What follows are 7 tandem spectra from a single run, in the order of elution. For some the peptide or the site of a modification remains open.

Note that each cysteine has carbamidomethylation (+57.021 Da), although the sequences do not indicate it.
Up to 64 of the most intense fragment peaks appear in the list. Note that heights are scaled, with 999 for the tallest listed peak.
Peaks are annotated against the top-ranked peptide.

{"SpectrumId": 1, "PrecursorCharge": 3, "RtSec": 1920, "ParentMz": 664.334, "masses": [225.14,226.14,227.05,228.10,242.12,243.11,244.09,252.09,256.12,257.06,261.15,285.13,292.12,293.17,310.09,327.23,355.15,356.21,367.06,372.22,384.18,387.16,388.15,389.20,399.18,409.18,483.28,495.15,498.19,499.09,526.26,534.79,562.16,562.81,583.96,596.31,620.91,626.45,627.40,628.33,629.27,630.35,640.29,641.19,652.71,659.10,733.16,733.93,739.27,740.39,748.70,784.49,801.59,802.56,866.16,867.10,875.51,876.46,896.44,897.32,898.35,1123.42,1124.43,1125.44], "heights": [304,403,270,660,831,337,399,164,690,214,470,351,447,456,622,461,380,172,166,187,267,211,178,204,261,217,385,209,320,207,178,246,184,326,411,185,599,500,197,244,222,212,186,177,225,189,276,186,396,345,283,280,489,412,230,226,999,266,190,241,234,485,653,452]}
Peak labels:
261.15	y2 +NK
495.15	y4 +AY
897.32	y7 +CLE
1123.42	y9 +PE
562.16	y9(2+)
733.16	y12(2+) +NVK
801.59	y13(2+) +H
534.79	y13(3+)
583.96	y14(3+) +F
242.12	b2 +LQ
389.20	b3 +F
526.26	b4 +H
640.29	b5 +N
739.27	b6 +V
748.70	b12(2+)
372.22	b3-NH3
626.45	y10(2+) or y15(3+)
Peptide candidates: {"LQFHNVKPECLEAYNK with an M+1 precursor": "weak, 40%", "LQFHN[Deamidated]VKPECLEAYNK": "weak, 40%"}

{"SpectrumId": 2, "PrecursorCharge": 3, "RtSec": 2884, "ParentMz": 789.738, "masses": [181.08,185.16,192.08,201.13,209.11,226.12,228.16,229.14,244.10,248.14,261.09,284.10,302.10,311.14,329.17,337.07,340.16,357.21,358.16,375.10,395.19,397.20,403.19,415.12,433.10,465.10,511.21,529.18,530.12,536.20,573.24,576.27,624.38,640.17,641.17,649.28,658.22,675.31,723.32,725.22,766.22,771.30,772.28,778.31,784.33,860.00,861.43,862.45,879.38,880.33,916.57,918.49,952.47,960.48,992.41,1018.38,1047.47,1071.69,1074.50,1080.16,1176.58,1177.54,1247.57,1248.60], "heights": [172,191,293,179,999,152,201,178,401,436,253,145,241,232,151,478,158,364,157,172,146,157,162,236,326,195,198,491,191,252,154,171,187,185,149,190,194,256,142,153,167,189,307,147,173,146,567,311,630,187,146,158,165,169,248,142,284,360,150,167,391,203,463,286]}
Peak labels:
248.14	y2 +TK
576.27	y5 +NTL
675.31	y6 +V
918.49	y8 +DK
1047.47	y9 +E
1176.58	y10 +E
1247.57	y11 +A
624.38	y11(2+)
860.00	y15(2+)
916.57	y16(2+) +L
952.47	y17(2+) +A
1080.16	y19(2+) +QQ
766.22	y20(3+) +H
209.11	b2 +AH
337.07	b3 +Q
465.10	b4 +Q
536.20	b5 +A
649.28	b6 +L
879.38	b8 +DD
992.41	b9 +L
725.22	b13(2+)
181.08	a2 or y3(2+)
880.33	b8+i
1177.54	y10+i
1248.60	y11+i
Peptide candidates: {"AHQQALDDLQAEEDKVNTLTK": "strong, 90%"}

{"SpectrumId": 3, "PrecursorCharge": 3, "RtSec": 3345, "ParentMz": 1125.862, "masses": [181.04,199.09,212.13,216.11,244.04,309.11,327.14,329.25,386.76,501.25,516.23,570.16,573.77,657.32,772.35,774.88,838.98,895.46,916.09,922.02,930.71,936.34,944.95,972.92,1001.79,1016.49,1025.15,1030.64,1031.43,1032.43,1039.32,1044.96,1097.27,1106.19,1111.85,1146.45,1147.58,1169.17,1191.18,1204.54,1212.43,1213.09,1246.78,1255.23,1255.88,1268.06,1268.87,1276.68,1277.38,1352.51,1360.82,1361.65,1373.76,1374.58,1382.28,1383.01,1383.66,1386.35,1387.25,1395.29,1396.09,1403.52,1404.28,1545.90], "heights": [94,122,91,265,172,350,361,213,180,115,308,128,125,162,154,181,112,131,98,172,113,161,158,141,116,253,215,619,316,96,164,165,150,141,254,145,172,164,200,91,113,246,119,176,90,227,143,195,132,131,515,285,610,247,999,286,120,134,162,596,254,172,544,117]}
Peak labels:
501.25	y5
657.32	y6 +R
329.25	y6(2+)
772.35	y7 +D
386.76	y7(2+)
516.23	y10(2+) +GSD
1146.45	y11 +D
573.77	y11(2+)
1360.82	y13 +VD
774.88	y15(2+) +GM
838.98	y16(2+) +Q
895.46	y17(2+) +L
944.95	y18(2+) +V
1212.43	y23(2+)
1276.68	y24(2+) +Q[Deamidated]
1403.52	y26(2+) +PR
244.04	b2 +NE
570.16	b5 +PTQ
1039.32	b9
1106.19	b20-H2O(2+)
216.11	a2
1361.65	y13+i
Peptide candidates: {"NEPTQPRQ[Deamidated]SGSFRVLQGMVDDGSDDRPAGTR with an M+1 precursor": "weak, 60%", "NEPTQPRQSGSFRVLQ[Deamidated]GMVDDGSDDRPAGTR with an M+1 precursor": "very weak, 15%", "NEPTQPRQSGSFRVLQGMVDDGSDDRPAGTR with an M+2 precursor": "very weak, 5%"}

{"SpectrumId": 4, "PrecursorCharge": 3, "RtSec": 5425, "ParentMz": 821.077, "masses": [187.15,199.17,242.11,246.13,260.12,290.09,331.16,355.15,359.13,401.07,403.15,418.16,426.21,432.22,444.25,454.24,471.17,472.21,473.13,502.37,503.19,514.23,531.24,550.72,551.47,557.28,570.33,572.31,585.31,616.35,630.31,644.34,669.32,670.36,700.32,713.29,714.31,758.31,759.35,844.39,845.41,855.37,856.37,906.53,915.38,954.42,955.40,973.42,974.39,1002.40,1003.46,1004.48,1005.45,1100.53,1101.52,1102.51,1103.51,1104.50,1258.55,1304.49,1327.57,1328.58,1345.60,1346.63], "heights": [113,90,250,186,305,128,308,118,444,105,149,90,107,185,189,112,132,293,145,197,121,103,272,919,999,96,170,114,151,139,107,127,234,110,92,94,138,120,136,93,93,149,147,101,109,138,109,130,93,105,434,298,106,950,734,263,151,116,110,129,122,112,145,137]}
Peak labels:
246.13	y2 +VK
432.22	y3 +W
531.24	y4 +V
630.31	y5 +V
759.35	y6 +E
906.53	y7 +F
1003.46	y8 +P
502.37	y8(2+)
1100.53	y9 +P
550.72	y9(2+)
1258.55	y11 +GT
1345.60	y12 +S
260.12	b3 +GSD
359.13	b4 +V
472.21	b5 +I
585.31	b6 +L
713.29	b7 +Q
1002.40	b9 +CE
514.23	y4-NH3
242.11	b3-H2O
454.24	b5-H2O
855.37	b8-H2O
331.16	a4
444.25	a5
557.28	a6
1004.48	y8+i
1101.52	y9+i
1346.63	y12+i
Peptide candidates: {"GSDVILQCEISGTPPFEVVWVK with an M+1 precursor": "moderate, 70%", "GSDVILQ[Deamidated]CEISGTPPFEVVWVK": "very weak, 15%"}

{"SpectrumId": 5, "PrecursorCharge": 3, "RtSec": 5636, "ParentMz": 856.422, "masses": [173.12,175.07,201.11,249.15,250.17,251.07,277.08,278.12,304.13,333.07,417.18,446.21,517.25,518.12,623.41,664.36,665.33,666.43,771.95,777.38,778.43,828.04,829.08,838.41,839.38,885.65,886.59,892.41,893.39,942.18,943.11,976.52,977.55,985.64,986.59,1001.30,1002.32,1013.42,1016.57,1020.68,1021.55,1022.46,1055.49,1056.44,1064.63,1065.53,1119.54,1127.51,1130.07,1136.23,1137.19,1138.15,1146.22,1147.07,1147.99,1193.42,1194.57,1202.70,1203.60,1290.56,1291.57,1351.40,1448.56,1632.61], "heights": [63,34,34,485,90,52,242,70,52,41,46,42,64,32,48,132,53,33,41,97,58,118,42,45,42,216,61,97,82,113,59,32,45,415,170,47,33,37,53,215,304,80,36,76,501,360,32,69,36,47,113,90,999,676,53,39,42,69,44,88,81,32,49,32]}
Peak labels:
175.07	y1 +R
333.07	y3 +AS
446.21	y4 +L
517.25	y5 +A
664.36	y6 +F
777.38	y7 +I
892.41	y8 +D
1119.54	y10 +VQ
1290.56	y12 +GN
885.65	y16(2+)
942.18	y17(2+) +I
985.64	y18(2+) +S
1064.63	y20(2+) +SA
1146.22	y21(2+) +Y
1202.70	y22(2+) +L
277.08	b2 +YL
1448.56	b13
838.41	b15(2+) +VQ
976.52	y18-H2O(2+)
1055.49	y20-H2O(2+)
1137.19	y21-H2O(2+)
249.15	a2
1020.68	y19(2+) or y9
665.33	y6+i
778.43	y7+i
1291.57	y12+i
Peptide candidates: {"YLYSASIDLNDGNVQDIFALASR plus a sodium ion in place of a proton (+21.982 Da), site not determined": "strong, 90%"}

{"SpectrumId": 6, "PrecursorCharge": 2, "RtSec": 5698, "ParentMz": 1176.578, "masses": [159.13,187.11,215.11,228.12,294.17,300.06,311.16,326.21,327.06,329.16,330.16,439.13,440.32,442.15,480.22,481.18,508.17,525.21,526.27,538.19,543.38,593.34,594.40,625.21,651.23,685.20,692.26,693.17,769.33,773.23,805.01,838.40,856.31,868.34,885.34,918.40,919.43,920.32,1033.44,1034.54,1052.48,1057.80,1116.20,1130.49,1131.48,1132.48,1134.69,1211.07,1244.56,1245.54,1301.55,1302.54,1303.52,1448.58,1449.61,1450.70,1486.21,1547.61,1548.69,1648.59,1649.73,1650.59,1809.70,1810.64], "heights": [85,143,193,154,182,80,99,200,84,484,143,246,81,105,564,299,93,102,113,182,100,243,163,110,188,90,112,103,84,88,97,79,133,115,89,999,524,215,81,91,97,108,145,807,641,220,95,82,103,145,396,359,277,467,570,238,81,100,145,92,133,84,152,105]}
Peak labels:
294.17	y2 +FK
480.22	y3 +W
593.34	y4 +I
692.26	y5 +V
918.40	y7 +PE
1130.49	y9 +PD
1245.54	y10 +N[Deamidated]
1302.54	y11 +G
1449.61	y12 +F
1548.69	y13 +V
1649.73	y14 +T
1809.70	y15 +C
215.11	b2 +TL
329.16	b3 +N
442.15	b4 +L
543.38	b5 +T
311.16	b3-H2O
525.21	b5-H2O
526.27	b5-NH3
685.20	b6-H2O
885.34	b8-H2O
1301.55	b12-H2O
187.11	a2
1033.44	y8 or b9-NH3
159.13	imm W
919.43	y7+i
1131.48	y9+i
1303.52	y11+i
1450.70	y12+i
1650.59	y14+i
1810.64	y15+i
Peptide candidates: {"TLNLTCTVFGN[Deamidated]PDPEVIWFK": "moderate, 75%"}

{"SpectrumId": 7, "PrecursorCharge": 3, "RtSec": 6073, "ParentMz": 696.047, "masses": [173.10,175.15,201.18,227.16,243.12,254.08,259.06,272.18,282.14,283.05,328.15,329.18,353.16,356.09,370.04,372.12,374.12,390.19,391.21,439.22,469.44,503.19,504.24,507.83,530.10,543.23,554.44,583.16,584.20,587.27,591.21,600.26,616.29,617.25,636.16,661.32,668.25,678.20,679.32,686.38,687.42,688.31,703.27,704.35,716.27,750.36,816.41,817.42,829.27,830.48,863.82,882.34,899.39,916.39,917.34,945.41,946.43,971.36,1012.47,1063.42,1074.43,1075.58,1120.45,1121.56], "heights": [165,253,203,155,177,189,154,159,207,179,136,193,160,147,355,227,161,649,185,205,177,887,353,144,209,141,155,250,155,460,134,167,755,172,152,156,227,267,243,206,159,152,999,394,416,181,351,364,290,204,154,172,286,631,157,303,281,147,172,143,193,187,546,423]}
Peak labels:
175.15	y1 +R
390.19	y3 +TN
503.19	y4 +L
616.29	y5 +L
703.27	y6 +S
816.41	y7 +L
945.41	y8 +E
1074.43	y9 +E
201.18	b2 +IS
1012.47	b9
372.12	y3-H2O
282.14	b3-H2O
750.36	b7-H2O
882.34	b8-NH3
173.10	a2
899.39	b8 or b16(2+)
391.21	y3+i
504.24	y4+i
617.25	y5+i
704.35	y6+i
Peptide candidates: {"ISVPR[Deamidated]DVMLEELSLLTNR": "strong, 90%"}

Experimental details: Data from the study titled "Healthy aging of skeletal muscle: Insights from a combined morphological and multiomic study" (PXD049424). The sample under study is from Homo sapiens. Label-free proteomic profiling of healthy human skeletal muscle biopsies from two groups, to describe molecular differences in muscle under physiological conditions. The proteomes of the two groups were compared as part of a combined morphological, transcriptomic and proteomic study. Conditions of this sample: material: skeletal muscle biopsy; clinical group: healthy (no neuromuscular disorder); extract: whole tissue protein lysate, tryptic digest. Enzyme used for proteolysis: trypsin. The instrument in this experiment was Orbitrap Fusion Lumos; ions were fragmented by HCD. Fragment masses are of low resolution, good to about 0.5 m/z.